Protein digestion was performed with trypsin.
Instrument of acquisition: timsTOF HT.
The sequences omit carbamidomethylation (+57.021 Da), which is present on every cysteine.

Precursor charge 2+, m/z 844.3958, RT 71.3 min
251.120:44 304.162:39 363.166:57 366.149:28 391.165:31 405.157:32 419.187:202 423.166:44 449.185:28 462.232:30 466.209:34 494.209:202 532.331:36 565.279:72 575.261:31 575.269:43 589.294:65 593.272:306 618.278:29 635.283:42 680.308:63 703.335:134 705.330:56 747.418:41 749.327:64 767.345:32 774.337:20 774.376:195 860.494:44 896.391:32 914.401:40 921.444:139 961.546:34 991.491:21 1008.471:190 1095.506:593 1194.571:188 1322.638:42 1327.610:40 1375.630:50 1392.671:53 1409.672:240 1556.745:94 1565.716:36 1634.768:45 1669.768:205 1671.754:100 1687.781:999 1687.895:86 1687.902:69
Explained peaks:
251.120,a(2)
304.162,y(2)
363.166,internal-FSGA
366.149,b(3)
405.157,b(4)-H2O
419.187,y(3)
423.166,b(4)
466.209,a(5)
494.209,b(5)
565.279,a(6)
575.261,b(6)-H2O
589.294,y(5)
593.272,b(6)
680.308,b(7)
703.335,y(6)
705.330,y(14)^2+
749.327,b(8)-H2O
767.345,b(8)
774.376,y(7)
896.391,b(9)-H2O
914.401,b(9)
921.444,y(8)
1008.471,y(9)
1095.506,y(10)
1194.571,y(11)
1322.638,y(13)
1409.672,y(14)
1556.745,y(15)
1687.781,precursor
Top hit: MFSGAVSSFANAVDER
Posterior probability: 99%
Modifications: none
Peptide ends: one end was not made by the enzyme
Residues the ladder does not order: A12-V13, E15-R16